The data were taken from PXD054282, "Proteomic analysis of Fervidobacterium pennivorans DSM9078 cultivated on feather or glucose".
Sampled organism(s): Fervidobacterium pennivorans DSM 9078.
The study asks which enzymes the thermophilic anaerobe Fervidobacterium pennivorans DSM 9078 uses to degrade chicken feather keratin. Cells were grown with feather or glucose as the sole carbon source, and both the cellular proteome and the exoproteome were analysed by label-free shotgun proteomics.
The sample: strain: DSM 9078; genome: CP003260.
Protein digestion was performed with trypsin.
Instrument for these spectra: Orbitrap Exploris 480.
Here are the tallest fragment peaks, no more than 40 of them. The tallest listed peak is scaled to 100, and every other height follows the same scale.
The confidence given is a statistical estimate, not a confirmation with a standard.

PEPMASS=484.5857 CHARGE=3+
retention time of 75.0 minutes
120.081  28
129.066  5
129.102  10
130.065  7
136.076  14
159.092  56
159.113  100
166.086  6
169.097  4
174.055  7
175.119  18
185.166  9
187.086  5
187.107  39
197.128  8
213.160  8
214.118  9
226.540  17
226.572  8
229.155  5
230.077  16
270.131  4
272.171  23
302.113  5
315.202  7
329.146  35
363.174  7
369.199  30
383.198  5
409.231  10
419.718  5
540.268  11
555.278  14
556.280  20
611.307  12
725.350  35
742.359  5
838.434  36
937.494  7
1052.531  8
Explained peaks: y1 +R at 175.119 | y2 +P at 272.171 | y3 +H at 409.231 | y4 +M at 540.268 | y5 +A at 611.307 | y6 +N at 725.350 | y7 +L at 838.434 | y7++ at 419.718 | y8 +V at 937.494 | y9 +D at 1052.531 | b2 +SV at 187.107 | b2-H2O at 169.097 | a2 at 159.113 | int. VL-CO at 185.166 | int. VL at 213.160 | int. VN at 214.118 | int. ND at 230.077 | int. VND at 329.146
Candidates, best first:
1. SVVNDVLNAMHPR 99%
Modified residues: none | Elemental formula: C61H102N20O19S | Monoisotopic mass: 1450.7351 Da | Mass error: +0.1 ppm | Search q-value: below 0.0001 | Measured neutral mass: 1450.735 Da | Order not fixed by the main ion series: S1-V2, V3-N4